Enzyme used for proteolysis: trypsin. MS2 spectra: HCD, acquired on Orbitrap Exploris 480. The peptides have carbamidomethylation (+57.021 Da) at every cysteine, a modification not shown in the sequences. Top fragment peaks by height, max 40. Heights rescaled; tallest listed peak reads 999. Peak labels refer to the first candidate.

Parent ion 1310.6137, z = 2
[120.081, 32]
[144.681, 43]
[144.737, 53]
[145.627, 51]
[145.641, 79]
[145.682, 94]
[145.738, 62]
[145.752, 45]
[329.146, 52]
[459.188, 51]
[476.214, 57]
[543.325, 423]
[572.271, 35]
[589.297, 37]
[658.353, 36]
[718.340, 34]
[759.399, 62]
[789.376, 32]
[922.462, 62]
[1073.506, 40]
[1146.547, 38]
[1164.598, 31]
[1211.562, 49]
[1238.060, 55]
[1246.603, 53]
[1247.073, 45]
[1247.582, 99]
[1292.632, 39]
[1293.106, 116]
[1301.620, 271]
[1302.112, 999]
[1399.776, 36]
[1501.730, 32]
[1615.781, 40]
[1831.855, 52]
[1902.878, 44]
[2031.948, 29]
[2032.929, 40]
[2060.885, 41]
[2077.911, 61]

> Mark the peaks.
y5 (543.325), y6 +D (658.353), y7 +T (759.399), y8 +Y (922.462), y10 +NK (1164.598), y13 +SSY (1501.730), y14 +N (1615.781), y16 +SE (1831.855), y17 +A (1902.878), y18 +E (2031.948), y20^2+ +FI (1146.547), b3 +QAE (329.146), b4 +F (476.214), b5 +I (589.297), b6 +E (718.340), b7 +A (789.376), b18 (2077.911), y22-NH3^2+ (1238.060), b4-NH3 (459.188), b5-NH3 (572.271), b18-NH3 (2060.885), parent-H2O^2+ (1301.620), parent-NH3^2+ (1302.112), F immonium (120.081)

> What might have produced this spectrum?
QAEFIEASENSSYNKYTDGPNKK, high

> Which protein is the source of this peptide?
Indolepyruvate oxidoreductase subunit IorA (BILFYP9_00795, A0A6N2RT24, Bacteroides intestinalis), residues 213 to 235 (other genes whose proteins hold it: 5).

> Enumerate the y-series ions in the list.
y5, y6, y7, y8, y10, y13, y14, y16, y17, y18 and y20.

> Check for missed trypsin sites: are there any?
Cleavage was missed after K15 and K22, for a total of 2.

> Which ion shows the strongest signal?
That's parent-NH3^2+ at m/z 1302.112, in other words the whole peptide after loss of ammonia.